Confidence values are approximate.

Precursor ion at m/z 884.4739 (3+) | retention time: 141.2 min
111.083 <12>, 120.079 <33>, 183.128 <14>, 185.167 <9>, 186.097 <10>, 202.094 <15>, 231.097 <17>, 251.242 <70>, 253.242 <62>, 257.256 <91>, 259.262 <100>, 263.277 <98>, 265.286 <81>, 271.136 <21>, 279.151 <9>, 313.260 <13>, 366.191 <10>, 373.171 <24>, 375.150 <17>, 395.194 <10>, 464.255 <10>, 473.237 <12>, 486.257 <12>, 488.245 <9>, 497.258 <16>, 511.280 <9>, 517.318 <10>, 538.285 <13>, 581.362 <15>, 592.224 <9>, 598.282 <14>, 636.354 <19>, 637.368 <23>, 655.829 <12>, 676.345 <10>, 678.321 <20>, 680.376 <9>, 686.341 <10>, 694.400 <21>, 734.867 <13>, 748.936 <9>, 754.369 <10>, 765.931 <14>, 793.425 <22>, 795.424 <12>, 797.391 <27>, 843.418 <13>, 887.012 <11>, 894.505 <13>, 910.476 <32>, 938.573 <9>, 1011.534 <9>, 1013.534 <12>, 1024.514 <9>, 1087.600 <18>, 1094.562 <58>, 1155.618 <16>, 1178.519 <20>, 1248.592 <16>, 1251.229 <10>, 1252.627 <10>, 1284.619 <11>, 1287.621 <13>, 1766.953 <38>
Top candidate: (+304.21)-NFAC(+57.02)LTTGDVIAINYNEK(+304.21)
ID confidence: probable
PTMs: a TMTpro tag on the N-terminus, carbamidomethylation on C4 and a TMTpro tag on K18
Molecular formula: C105[13C]14H189N25[15N]4O36S
Share of listed intensity explained: 17%
Backbone bonds with an ion: 8 of 17
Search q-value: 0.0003
Order not fixed by the main ion series: N1-A3, T7-D9, V10-I11, A12-I13, N14-Y15, N16-K18
What each peak is: 120.079 (Imm-F) | 486.257 (y5++) | 637.368 (b3) | 694.400 (y3) | 797.391 (b4) | 910.476 (b5) | 1011.534 (b6) | 1094.562 (b7-H2O) | 1155.618 (y7) | 1284.619 (b9)

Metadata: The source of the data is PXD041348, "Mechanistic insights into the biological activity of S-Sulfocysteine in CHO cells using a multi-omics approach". The biological material was derived from Cricetulus griseus. Conditions of this sample: run type: fraction series; strain: CHO-K1 GS; material: cells; extract: tryptic peptides, high pH reversed-phase fraction; fraction: fraction 3. Proteolysis: trypsin. MS/MS acquired on timsTOF Pro.